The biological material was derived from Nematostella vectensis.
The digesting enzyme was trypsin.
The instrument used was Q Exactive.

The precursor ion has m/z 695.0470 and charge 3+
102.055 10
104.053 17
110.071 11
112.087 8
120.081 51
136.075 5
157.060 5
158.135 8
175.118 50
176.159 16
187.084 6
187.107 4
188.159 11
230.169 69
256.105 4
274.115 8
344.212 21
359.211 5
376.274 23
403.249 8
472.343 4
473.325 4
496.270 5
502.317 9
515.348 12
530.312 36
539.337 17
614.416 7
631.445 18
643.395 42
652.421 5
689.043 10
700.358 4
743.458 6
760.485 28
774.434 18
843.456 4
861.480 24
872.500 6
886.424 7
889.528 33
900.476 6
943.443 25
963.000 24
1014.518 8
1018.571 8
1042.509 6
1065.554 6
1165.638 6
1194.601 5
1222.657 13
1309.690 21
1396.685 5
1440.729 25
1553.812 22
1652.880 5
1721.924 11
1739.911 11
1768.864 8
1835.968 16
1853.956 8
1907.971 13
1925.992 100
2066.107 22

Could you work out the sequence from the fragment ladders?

Neutral mass 2082.119 Da (precursor m/z 695.0470, 3+).

Beginning at water plus a proton (19.018), read the y ions from the C-terminus:
y1 175.118: +156.100 = R
y3 631.445: +456.327 = a gap that may be K(+229.16) + V (this step gives no order)
y4 760.485: +129.040 = E
y5 889.528: +129.043 = E
y6 1018.571: +129.043 = E
y7 1165.638: +147.067 = F
y8 1222.657: +57.019 = G
y9 1309.690: +87.033 = S
y10 1440.729: +131.039 = M
y11 1553.812: +113.083 = L/I
y12 1652.880: +99.068 = V
y13 1739.911: +87.031 = S
Last y ion to whole peptide (MH+): 343.22 = N with the terminal +229.16

b series from the N-terminal end, starting value H+ (1.007):
b1 344.212: +343.205 = N with the terminal +229.16
b3 530.312: +186.100 = a gap that may be S + V (this step gives no order)
b4 643.395: +113.083 = L/I
b5 774.434: +131.039 = M
b? 1065.554: +291.120 = a gap that may be Q + Y (this step gives no order)
b? 1194.601: +129.047 = E

These steps get as far as [TMT6plex]-NSVLMSGFEEE{456.327}R, leaving the gaps open. I and L are not distinguished.

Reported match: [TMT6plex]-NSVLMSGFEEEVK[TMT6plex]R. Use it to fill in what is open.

456.327 Da is VK[TMT6plex], whose residues add up to 456.326.
Whole peptide: calculated 2082.119 Da, measured 2082.119.

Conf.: firm
Matched peaks:
m/z 230.169: intact tag
m/z 120.081: imm F
m/z 175.118: y1
m/z 643.395: b4
m/z 530.312: b3
m/z 889.528: y5
m/z 760.485: y4
m/z 1440.729: y10
m/z 1553.812: y11
m/z 1309.690: y9
m/z 344.212: b1
m/z 774.434: b5
m/z 631.445: y3
m/z 104.053: imm M
m/z 1222.657: y8
m/z 515.348: y2-NH3
m/z 1739.911: y13
m/z 102.055: imm E
m/z 689.043: prec-H2O+++
m/z 502.317: a3
m/z 1018.571: y6
m/z 403.249: a2
m/z 112.087: imm R-NH3
m/z 614.416: y3-NH3
m/z 1065.554: b8
m/z 900.476: b7-H2O
m/z 743.458: y4-NH3
m/z 1165.638: y7
m/z 872.500: y5-NH3
m/z 1194.601: b9
m/z 1652.880: y12
m/z 187.107: internal-SV
m/z 843.456: b6-H2O